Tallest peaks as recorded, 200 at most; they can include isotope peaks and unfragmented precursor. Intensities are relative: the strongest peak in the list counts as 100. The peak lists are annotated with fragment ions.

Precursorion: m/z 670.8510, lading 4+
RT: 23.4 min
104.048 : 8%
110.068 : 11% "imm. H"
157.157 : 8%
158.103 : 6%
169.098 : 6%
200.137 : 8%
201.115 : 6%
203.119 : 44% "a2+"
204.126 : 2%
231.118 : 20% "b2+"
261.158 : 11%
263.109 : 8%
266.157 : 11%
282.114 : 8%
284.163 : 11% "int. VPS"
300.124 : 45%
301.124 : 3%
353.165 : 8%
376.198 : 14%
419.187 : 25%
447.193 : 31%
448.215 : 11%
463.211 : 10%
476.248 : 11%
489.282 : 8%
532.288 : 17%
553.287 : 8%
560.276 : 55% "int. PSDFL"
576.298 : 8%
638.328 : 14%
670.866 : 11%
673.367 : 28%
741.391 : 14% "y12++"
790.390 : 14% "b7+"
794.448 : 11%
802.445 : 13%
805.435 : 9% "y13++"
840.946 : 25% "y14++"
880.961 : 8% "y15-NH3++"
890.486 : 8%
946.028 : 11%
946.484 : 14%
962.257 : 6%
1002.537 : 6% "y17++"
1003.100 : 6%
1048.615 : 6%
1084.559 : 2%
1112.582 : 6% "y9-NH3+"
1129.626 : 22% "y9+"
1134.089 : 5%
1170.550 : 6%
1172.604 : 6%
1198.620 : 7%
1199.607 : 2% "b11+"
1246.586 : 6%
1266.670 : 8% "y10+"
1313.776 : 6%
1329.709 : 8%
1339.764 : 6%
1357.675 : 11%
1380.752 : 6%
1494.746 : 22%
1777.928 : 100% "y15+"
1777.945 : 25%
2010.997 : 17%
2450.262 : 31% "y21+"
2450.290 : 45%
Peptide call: MVPSDFLIPAQSQHPIRDNLHHK (confidence 90%)
Modifications: none; Molecular formula: C119H186N36O33S; Calculated monoisotopic mass: 2679.3704 Da; Mass error: +1.7 ppm; Matched intensity: 40%; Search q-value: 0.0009; Precursor neutral mass: 2679.375 Da; Order not fixed by the main ion series: M1-V2, P3-F6, S12-Q13, P15-K23

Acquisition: Origin (species): Dicentrarchus labrax. Sample details: run type: pooled QC. The sample was digested using trypsin. The instrument in this experiment was TripleTOF 5600.